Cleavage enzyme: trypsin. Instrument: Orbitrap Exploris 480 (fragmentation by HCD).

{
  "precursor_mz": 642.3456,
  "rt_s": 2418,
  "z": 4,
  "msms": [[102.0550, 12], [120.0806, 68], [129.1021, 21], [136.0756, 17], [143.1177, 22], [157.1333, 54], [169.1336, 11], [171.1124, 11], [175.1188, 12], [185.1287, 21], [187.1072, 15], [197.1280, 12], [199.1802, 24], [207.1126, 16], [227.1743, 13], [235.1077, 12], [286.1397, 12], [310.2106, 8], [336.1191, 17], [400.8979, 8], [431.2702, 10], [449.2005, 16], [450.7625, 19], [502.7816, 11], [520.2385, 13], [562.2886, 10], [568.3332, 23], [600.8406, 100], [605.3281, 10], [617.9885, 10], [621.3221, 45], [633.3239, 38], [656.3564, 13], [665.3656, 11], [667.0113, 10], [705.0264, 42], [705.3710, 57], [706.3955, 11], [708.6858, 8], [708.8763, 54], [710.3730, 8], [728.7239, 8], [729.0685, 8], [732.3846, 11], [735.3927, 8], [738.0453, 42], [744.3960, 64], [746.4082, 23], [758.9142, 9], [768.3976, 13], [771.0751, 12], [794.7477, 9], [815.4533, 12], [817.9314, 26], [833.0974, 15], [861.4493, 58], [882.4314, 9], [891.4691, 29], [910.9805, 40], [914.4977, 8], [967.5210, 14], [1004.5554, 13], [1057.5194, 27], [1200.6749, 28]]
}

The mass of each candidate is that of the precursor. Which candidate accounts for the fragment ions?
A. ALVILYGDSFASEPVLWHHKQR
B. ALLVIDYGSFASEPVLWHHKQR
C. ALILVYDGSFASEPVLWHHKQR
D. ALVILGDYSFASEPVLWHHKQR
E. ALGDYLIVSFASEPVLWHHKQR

(E)
Match counts for b and y ions: 16 for A, 16 for B, 16 for C, 16 for D and 21 for E.

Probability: 99%
Assigned peaks:
- 102.0550: imm E
- 120.0806: imm F
- 136.0756: imm Y
- 143.1177: int LG-CO
- 157.1333: a2
- 169.1336: int PV-CO
- 171.1124: int LG
- 175.1188: y1
- 185.1287: b2
- 187.1072: int VS
- 197.1280: int PV
- 199.1802: int LI-CO
- 207.1126: int SF-CO
- 227.1743: int LI
- 235.1077: int SF
- 286.1397: int LGD
- 310.2106: int PVL
- 336.1191: int GDY
- 400.8979: y9+++
- 431.2702: y3
- 449.2005: int LGDY
- 502.7816: y7++
- 520.2385: b5
- 568.3332: y4
- 600.8406: y9++
- 605.3281: a6
- 633.3239: b6
- 656.3564: y10-H2O++
- 665.3656: y10++
- 708.8763: y11++
- 735.3927: y12-H2O++
- 744.3960: y12++
- 746.4082: b7
- 794.7477: y20+++
- 817.9314: y13++
- 861.4493: y14++
- 891.4691: y6
- 910.9805: y15++
- 914.4977: b9-H2O
- 967.5210: y16++
- 1004.5554: y7
- 1200.6749: y9